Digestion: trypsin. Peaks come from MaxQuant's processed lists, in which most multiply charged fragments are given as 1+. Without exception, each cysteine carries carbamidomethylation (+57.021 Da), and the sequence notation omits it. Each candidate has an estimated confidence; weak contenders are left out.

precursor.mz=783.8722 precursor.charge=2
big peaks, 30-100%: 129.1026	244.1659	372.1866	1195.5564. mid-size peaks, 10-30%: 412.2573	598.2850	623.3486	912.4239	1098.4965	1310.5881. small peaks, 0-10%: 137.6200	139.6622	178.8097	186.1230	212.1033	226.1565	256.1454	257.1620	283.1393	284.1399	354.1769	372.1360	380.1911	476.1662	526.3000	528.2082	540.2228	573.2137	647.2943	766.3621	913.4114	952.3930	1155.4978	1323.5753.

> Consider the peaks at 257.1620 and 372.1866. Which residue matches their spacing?
The peaks are 115.0246 apart, matching aspartate (D) with residue mass 115.0269.

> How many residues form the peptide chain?
The peptide is 14 residues long.

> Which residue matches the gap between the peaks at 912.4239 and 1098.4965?
The peaks are 186.0726 apart, matching tryptophan (W) with residue mass 186.0793.

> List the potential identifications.
AGKDPWECPNPAPK
Match confidence: very high

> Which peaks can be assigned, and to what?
[(129.1026, "y(1)-H2O+"), (186.1230, "internal GK"), (212.1033, "internal PN"), (226.1565, "y(2)-H2O+"), (244.1659, "y(2)+"), (256.1454, "internal PW-CO"), (257.1620, "b(3)+"), (283.1393, "internal NPA"), (284.1399, "internal PW"), (354.1769, "b(4)-H2O+"), (372.1360, "internal CPN"), (372.1866, "b(4)+"), (380.1911, "internal PNPA"), (412.2573, "y(4)+"), (526.3000, "y(5)+"), (528.2082, "internal DPWE"), (573.2137, "internal PWEC"), (598.2850, "y(10)++"), (623.3486, "y(6)+"), (647.2943, "y(11)-NH3++"), (766.3621, "b(7)-H2O+"), (912.4239, "y(8)+"), (1098.4965, "y(9)+"), (1155.4978, "b(10)+"), (1195.5564, "y(10)+"), (1310.5881, "y(11)+"), (1323.5753, "b(12)+")]

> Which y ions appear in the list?
y2, y4, y5, y6, y8, y9, y10 and y11.

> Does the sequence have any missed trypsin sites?
The count is 1, after K3.

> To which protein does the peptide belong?
AMP deaminase (LOC113504794, A0A7E5WQX0, Trichoplusia ni), residues 208 to 221; it is shared, with other genes numbering 1.